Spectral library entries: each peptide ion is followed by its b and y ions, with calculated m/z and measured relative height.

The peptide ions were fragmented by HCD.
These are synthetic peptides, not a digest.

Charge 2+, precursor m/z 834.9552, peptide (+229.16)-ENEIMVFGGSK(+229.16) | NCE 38
> 359.21	34 "b1"
> 376.28	27 "y1"
> 463.31	13 "y2"
> 473.26	22 "b2"
> 520.33	19 "y3"
> 577.35	57 "y4"
> 602.30	100 "b3"
> 715.38	66 "b4"
> 724.42	74 "y5"
> 823.49	31 "y6"
> 846.42	74 "b5"
> 945.49	37 "b6"
> 954.53	33 "y7"
> 1067.61	11 "y8"
> 1092.56	11 "b7"
> 1149.58	6 "b8"
> 1196.65	4 "y9"
> 1206.60	4 "b9"
> 1293.63	3 "b10"

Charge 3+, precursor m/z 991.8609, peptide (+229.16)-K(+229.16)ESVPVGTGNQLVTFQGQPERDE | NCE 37
> 294.22	3 "b1²⁺"
> 358.74	22 "b2²⁺"
> 402.26	56 "b3²⁺"
> 419.19	22 "y3"
> 451.79	74 "b4²⁺"
> 500.32	28 "b5²⁺"
> 548.23	3 "y4"
> 549.85	44 "b6²⁺"
> 578.36	32 "b7²⁺"
> 587.43	15 "b1"
> 628.88	22 "b8²⁺"
> 645.28	64 "y5"
> 657.40	24 "b9²⁺"
> 714.42	63 "b10²⁺"
> 716.47	17 "b2"
> 773.34	6 "y6"
> 778.45	100 "b11²⁺"
> 803.50	41 "b3"
> 830.36	46 "y7"
> 834.99	30 "b12²⁺"
> 902.57	85 "b4"
> 935.05	3 "b14²⁺"
> 958.42	23 "y8"
> 999.62	4 "b5"
> 1098.69	21 "b6"
> 1105.49	32 "y9"
> 1155.71	9 "b7"
> 1206.54	75 "y10"
> 1256.76	4 "b8"
> 1305.61	45 "y11"
> 1313.78	3 "b9"
> 1418.69	16 "y12"
> 1427.83	6 "b10"
> 1546.75	4 "y13"
> 1660.79	2 "y14"
> 1717.81	2 "y15"
> 1875.88	2 "y17"

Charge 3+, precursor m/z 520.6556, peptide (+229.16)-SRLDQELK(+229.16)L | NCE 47
> 132.10	4 "y1"
> 237.16	39 "b2²⁺"
> 293.70	4 "b3²⁺"
> 317.20	9 "b1"
> 351.21	100 "b4²⁺"
> 415.24	9 "b5²⁺"
> 473.30	4 "b2"
> 479.76	17 "b6²⁺"
> 489.36	30 "y2"
> 536.30	4 "b7²⁺"
> 586.39	2 "b3"
> 602.44	10 "y3"
> 701.41	16 "b4"
> 731.49	4 "y4"
> 829.47	3 "b5"
> 859.55	3 "y5"
> 958.52	7 "b6"
> 974.57	1 "y6"
> 1071.60	3 "b7"

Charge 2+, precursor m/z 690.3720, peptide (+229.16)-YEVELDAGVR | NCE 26
> 175.12	18 "y1"
> 331.21	2 "y3"
> 393.23	7 "b1"
> 402.25	100 "y4"
> 517.27	1 "y5"
> 522.28	14 "b2"
> 621.34	5 "b3"
> 630.36	9 "y6"
> 750.39	15 "b4"
> 759.40	5 "y7"
> 858.47	10 "y8"
> 863.47	4 "b5"
> 978.50	87 "b6"
> 987.51	10 "y9"
> 1049.54	5 "b7"
> 1106.56	15 "b8"
> 1205.63	8 "b9"

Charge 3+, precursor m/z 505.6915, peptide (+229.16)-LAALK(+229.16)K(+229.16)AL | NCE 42
> 132.10	10 "y1"
> 343.25	100 "b1"
> 414.29	49 "b2"
> 478.34	29 "b5²⁺"
> 485.33	67 "b3"
> 515.87	30 "y5²⁺"
> 551.39	46 "y6²⁺"
> 560.40	41 "y3"
> 586.91	86 "y7²⁺"
> 598.41	39 "b4"
> 917.65	8 "y4"

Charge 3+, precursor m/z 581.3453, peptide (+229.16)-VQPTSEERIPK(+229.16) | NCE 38
> 237.17	12 "y2²⁺"
> 329.24	35 "b1"
> 371.76	17 "y4²⁺"
> 376.28	40 "y1"
> 436.28	58 "y5²⁺"
> 457.30	59 "b2"
> 473.33	100 "y2"
> 544.32	6 "y7²⁺"
> 578.81	22 "b8²⁺"
> 586.41	13 "y3"
> 635.35	5 "b9²⁺"
> 643.37	26 "y9²⁺"
> 655.40	8 "b4"
> 707.40	17 "y10²⁺"
> 742.43	10 "b5"
> 871.47	29 "b6"
> 1000.51	7 "b7"
> 1285.73	7 "y9"

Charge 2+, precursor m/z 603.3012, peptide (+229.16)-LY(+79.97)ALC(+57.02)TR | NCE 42
> 175.12	100 "y1"
> 276.17	26 "y2"
> 343.25	50 "b1"
> 436.20	22 "y3"
> 549.28	13 "y4"
> 586.28	39 "b2"
> 620.32	14 "y5"
> 657.32	86 "b3"
> 770.41	44 "b4"
> 863.35	11 "y6"
> 930.44	8 "b5"

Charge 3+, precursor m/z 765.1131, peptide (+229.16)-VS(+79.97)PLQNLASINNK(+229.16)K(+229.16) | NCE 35
> 329.24	41 "b1"
> 367.27	6 "y2²⁺"
> 376.28	67 "y1"
> 424.29	21 "y3²⁺"
> 481.31	18 "y4²⁺"
> 496.24	27 "b2"
> 537.86	9 "y5²⁺"
> 581.37	20 "y6²⁺"
> 616.89	14 "y7²⁺"
> 673.43	12 "y8²⁺"
> 730.45	20 "y9²⁺"
> 794.48	22 "y10²⁺"
> 834.43	7 "b5"
> 847.58	10 "y3"
> 899.55	100 "y12²⁺"
> 948.48	11 "b6"
> 961.62	27 "y4"
> 1074.70	8 "y5"
> 1161.74	18 "y6"
> 1232.77	21 "y7"

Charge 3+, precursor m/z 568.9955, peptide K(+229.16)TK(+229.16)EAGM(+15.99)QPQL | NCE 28
> 260.16	2 "y2"
> 357.21	28 "y3"
> 408.79	2 "b3²⁺"
> 473.31	3 "b4²⁺"
> 485.27	1 "y4"
> 508.83	6 "b5²⁺"
> 537.34	4 "b6²⁺"
> 610.86	21 "b7²⁺"
> 674.89	100 "b8²⁺"
> 787.44	5 "b10²⁺"

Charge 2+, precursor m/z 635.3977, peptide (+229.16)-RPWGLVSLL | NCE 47
> 132.10	22 "y1"
> 245.19	21 "y2"
> 363.72	100 "b4²⁺"
> 386.27	75 "b1"
> 420.26	98 "b5²⁺"
> 469.79	43 "b6²⁺"
> 483.32	3 "b2"
> 513.31	22 "b7²⁺"
> 569.85	1 "b8²⁺"
> 669.40	6 "b3"
> 726.42	53 "b4"
> 839.51	54 "b5"
> 938.58	10 "b6"
> 1025.61	8 "b7"

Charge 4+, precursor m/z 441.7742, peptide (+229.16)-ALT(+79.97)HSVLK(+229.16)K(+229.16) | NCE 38
> 301.21	22 "b1"
> 366.69	1 "b4²⁺"
> 367.27	15 "y2²⁺"
> 376.28	11 "y1"
> 390.60	3 "y6³⁺"
> 414.29	19 "b2"
> 423.81	51 "y3²⁺"
> 473.35	38 "y4²⁺"
> 516.86	100 "y5²⁺"
> 585.39	4 "y6²⁺"